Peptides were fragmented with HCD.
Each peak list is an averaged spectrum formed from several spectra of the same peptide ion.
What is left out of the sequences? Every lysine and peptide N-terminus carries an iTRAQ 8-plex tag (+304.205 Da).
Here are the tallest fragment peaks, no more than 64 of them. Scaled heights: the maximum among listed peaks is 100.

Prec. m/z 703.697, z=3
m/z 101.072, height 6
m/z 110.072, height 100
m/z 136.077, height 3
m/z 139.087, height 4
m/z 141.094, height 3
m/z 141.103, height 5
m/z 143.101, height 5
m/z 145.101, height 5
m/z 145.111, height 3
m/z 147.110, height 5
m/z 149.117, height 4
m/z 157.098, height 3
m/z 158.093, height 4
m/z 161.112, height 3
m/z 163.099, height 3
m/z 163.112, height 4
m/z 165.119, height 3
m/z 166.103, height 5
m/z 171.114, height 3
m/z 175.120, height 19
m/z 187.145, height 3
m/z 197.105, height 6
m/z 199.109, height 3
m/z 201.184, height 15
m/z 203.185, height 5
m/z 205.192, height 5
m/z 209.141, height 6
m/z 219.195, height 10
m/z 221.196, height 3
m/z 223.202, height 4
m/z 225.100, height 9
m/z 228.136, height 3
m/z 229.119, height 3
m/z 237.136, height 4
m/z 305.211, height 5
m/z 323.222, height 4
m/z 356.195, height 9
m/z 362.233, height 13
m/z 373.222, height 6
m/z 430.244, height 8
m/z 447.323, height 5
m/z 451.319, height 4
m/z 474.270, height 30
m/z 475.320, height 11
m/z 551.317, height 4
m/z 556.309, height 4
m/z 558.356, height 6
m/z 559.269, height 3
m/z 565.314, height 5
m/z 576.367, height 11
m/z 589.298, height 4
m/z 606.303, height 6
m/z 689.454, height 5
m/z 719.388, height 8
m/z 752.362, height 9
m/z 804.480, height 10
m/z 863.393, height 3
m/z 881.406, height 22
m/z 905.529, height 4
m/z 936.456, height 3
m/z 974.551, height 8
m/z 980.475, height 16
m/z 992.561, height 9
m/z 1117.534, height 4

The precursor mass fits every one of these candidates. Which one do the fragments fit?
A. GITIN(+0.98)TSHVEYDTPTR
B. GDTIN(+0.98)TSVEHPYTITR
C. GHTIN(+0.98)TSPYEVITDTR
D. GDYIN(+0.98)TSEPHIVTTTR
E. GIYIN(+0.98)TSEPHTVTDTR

It is A, GITIN(+0.98)TSHVEYDTPTR. Series b and y, matched ions: 17 for A, 2 for B, 2 for C, 2 for D and 3 for E.

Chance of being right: 99%
Assignments:
- imm H, 110.072
- imm Y, 136.077
- y1-NH3, 158.093
- int TP-CO, 171.114
- y1, 175.120
- int SH-CO, 197.105
- int TP, 199.109
- int HV-CO, 209.141
- int SH, 225.100
- int IN(+0.98), 229.119
- int HV, 237.136
- cleaved tag, 305.211
- y3-NH3, 356.195
- b1, 362.233
- y3, 373.222
- a2, 447.323
- y4, 474.270
- b2, 475.320
- b8-H2O²⁺, 556.309
- b3-H2O, 558.356
- y9²⁺, 559.269
- b8²⁺, 565.314
- b3, 576.367
- y5, 589.298
- b4, 689.454
- y6, 752.362
- b5, 804.480
- y7-H2O, 863.393
- y7, 881.406
- b6, 905.529
- b7-H2O, 974.551
- y8, 980.475
- b7, 992.561
- y9, 1117.534